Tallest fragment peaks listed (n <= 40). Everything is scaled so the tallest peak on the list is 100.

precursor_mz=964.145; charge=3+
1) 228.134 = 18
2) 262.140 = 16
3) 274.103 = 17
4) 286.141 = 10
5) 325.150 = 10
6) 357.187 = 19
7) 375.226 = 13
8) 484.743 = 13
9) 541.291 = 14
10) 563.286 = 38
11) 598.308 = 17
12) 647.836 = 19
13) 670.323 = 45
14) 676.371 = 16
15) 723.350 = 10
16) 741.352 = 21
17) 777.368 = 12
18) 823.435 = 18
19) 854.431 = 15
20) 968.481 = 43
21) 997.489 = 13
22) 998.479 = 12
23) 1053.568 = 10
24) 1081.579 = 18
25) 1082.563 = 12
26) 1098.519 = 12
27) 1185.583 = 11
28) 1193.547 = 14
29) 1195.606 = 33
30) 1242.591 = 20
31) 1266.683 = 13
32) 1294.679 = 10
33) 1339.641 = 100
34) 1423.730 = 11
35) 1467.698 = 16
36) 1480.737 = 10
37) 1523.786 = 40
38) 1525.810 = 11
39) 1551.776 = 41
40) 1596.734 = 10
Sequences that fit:
1. EARPGTELNLNVEGAPGSTC(+71.04)FIGMLDK (prob. 90%)
Mods: propionamide on C20; Formula: C123H200N34O42S2; Monoisotopic mass: 2889.4001 Da; Explained intensity: 89%; Bond coverage: 19 of 26; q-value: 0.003; Precursor neutral mass: 2889.413 Da
Marked peaks:
| m/z | ion |
|---|---|
| 228.134 | internal LN |
| 262.140 | y2 |
| 286.141 | internal VEG |
| 357.187 | b3 |
| 375.226 | y3 |
| 484.743 | b9++ |
| 541.291 | b10++ |
| 563.286 | y5 |
| 598.308 | b11++ |
| 647.836 | b12++ |
| 670.323 | y12++ |
| 676.371 | y6 |
| 723.350 | b7-H2O |
| 741.352 | b7 |
| 823.435 | y7 |
| 854.431 | b8 |
| 968.481 | b9 |
| 997.489 | y8 |
| 1053.568 | a10 |
| 1081.579 | b10 |
| 1098.519 | y9 |
| 1185.583 | y10 |
| 1195.606 | b11 |
| 1242.591 | y11 |
| 1266.683 | a12 |
| 1294.679 | b12 |
| 1339.641 | y12 |
| 1423.730 | b13 |
| 1467.698 | y14 |
| 1480.737 | b14 |
| 1523.786 | a15 |
| 1551.776 | b15 |
| 1596.734 | y15 |

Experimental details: The specimen is from Dreissena polymorpha. The sample was digested using trypsin. The data come from Q Exactive HF.